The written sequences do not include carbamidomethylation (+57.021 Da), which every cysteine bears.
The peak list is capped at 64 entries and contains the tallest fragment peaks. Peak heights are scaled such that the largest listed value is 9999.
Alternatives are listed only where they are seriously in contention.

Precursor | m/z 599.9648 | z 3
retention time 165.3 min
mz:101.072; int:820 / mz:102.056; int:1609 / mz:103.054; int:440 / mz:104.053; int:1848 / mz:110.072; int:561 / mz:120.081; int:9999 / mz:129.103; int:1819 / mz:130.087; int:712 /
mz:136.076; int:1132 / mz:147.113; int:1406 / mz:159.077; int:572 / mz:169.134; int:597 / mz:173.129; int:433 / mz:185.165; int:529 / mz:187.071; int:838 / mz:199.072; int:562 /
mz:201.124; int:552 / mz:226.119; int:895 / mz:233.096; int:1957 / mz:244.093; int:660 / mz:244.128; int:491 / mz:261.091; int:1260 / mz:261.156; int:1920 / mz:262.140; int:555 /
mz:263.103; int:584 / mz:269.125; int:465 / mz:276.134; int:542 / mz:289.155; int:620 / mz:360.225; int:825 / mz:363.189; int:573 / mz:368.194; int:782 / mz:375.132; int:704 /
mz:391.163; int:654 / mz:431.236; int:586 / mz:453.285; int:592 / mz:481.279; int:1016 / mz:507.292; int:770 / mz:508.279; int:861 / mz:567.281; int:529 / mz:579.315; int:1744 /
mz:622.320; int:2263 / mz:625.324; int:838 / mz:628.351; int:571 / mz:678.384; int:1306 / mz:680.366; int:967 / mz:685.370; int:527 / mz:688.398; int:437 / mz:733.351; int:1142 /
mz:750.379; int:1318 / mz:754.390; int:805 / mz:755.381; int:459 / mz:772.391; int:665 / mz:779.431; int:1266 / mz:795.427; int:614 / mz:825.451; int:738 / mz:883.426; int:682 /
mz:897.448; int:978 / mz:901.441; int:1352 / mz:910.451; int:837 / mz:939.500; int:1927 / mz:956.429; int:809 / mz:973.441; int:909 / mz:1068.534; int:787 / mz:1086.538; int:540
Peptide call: LPNGVFGSEFQDFVNK
Reliability: 99%
Competing matches: n/a
Error: -0.4 ppm
Matched intensity: 54%
Cleavages seen: 10 of 15
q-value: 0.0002
Precursor neutral mass: 1796.873 Da
What each peak is:
mz:101.072; int:820; id:imm Q / mz:102.056; int:1609; id:imm E / mz:103.054; int:440; id:unknown / mz:104.053; int:1848; id:unknown / mz:110.072; int:561; id:unknown / mz:120.081; int:9999; id:imm F / mz:129.103; int:1819; id:y1-18 / mz:130.087; int:712; id:y1-17 /
mz:136.076; int:1132; id:unknown / mz:147.113; int:1406; id:y1 / mz:159.077; int:572; id:unknown / mz:169.134; int:597; id:unknown / mz:173.129; int:433; id:unknown / mz:185.165; int:529; id:unknown / mz:187.071; int:838; id:unknown / mz:199.072; int:562; id:unknown /
mz:201.124; int:552; id:unknown / mz:226.119; int:895; id:unknown / mz:233.096; int:1957; id:unknown / mz:244.093; int:660; id:internal QD / mz:244.128; int:491; id:y2-17 / mz:261.091; int:1260; id:unknown / mz:261.156; int:1920; id:y2 / mz:262.140; int:555; id:unknown /
mz:263.103; int:584; id:internal DF / mz:269.125; int:465; id:internal PNG / mz:276.134; int:542; id:internal FQ / mz:289.155; int:620; id:unknown / mz:360.225; int:825; id:y3 / mz:363.189; int:573; id:unknown / mz:368.194; int:782; id:internal PNGV / mz:375.132; int:704; id:unknown /
mz:391.163; int:654; id:internal FQD / mz:431.236; int:586; id:unknown / mz:453.285; int:592; id:a5 / mz:481.279; int:1016; id:b5 / mz:507.292; int:770; id:y4 / mz:508.279; int:861; id:unknown / mz:567.281; int:529; id:unknown / mz:579.315; int:1744; id:unknown /
mz:622.320; int:2263; id:y5 / mz:625.324; int:838; id:unknown / mz:628.351; int:571; id:b6 / mz:678.384; int:1306; id:unknown / mz:680.366; int:967; id:unknown / mz:685.370; int:527; id:b7 / mz:688.398; int:437; id:unknown / mz:733.351; int:1142; id:y6-17 /
mz:750.379; int:1318; id:y6 / mz:754.390; int:805; id:b8-18 / mz:755.381; int:459; id:b8-17 / mz:772.391; int:665; id:unknown / mz:779.431; int:1266; id:unknown / mz:795.427; int:614; id:unknown / mz:825.451; int:738; id:unknown / mz:883.426; int:682; id:b9-18 /
mz:897.448; int:978; id:y7 / mz:901.441; int:1352; id:b9 / mz:910.451; int:837; id:unknown / mz:939.500; int:1927; id:unknown / mz:956.429; int:809; id:unknown / mz:973.441; int:909; id:unknown / mz:1068.534; int:787; id:unknown / mz:1086.538; int:540; id:unknown

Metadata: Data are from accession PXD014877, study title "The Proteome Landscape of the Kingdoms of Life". Conditions of this sample: organism: Gallus gallus; fraction: high-pH fraction 7. The peptides result from digestion with trypsin. The measurements used Q Exactive as the mass spectrometer and HCD for fragmentation.